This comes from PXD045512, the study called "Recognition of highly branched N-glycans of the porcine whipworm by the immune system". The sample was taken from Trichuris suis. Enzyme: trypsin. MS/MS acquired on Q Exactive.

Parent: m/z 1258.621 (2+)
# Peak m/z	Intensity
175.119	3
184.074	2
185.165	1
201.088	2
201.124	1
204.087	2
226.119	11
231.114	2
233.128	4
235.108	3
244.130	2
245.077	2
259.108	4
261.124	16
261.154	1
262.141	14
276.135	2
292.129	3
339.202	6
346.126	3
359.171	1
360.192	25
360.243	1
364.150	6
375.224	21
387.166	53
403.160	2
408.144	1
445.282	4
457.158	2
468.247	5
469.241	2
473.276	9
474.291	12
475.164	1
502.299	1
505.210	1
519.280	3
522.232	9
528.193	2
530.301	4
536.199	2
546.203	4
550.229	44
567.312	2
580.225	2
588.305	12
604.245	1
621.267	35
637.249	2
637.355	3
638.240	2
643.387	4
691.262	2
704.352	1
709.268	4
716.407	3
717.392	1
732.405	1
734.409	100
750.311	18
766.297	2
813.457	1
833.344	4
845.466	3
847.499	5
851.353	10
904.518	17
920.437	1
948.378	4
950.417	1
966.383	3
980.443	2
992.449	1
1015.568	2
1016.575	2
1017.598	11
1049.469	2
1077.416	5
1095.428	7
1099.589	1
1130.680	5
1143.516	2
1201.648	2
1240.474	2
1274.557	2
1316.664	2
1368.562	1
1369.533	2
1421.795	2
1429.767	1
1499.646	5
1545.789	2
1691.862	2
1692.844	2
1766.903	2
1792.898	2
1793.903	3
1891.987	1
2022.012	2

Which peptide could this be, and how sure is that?
#1 (pyro)-QFQYAETDEYQILGIPYVIDK (near certain, 99%)

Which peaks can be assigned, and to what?
201.088  AE internal
231.114  a2
233.128  PY-CO internal
235.108  YA internal
244.130  y2-H2O
245.077  DE internal
259.108  b2
261.124  PY internal
262.141  y2
276.135  FQ internal
292.129  QY internal
346.126  ETD internal
359.171  a3
360.192  PYV internal
364.150  YAE internal
375.224  y3
387.166  b3
473.276  IPYV internal
474.291  y4
475.164  ETDE internal
522.232  a4
536.199  DEYQ internal
550.229  b4
588.305  PYVID internal
604.245  b5-NH3
621.267  b5
637.355  y5
716.407  y6-H2O
734.409  y6
750.311  b6
833.344  b7-H2O
847.499  y7
851.353  b7
904.518  y8
948.378  b8-H2O
966.383  b8
1017.598  y9
1077.416  b9-H2O
1095.428  b9
1130.680  y10
1240.474  b10-H2O
1369.533  b11-NH3
1421.795  y12
1499.646  b12
1766.903  y15

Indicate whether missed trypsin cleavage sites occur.
Count: 0.

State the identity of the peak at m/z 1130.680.
m/z 1130.680 is labelled y10, which refers to the last 10 residues (ILGIPYVIDK), charge 1+.

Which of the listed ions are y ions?
y2, y3, y4, y5, y6, y7, y8, y9, y10, y12 and y15.

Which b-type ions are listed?
b2, b3, b4, b5, b6, b7, b8, b9 and b12.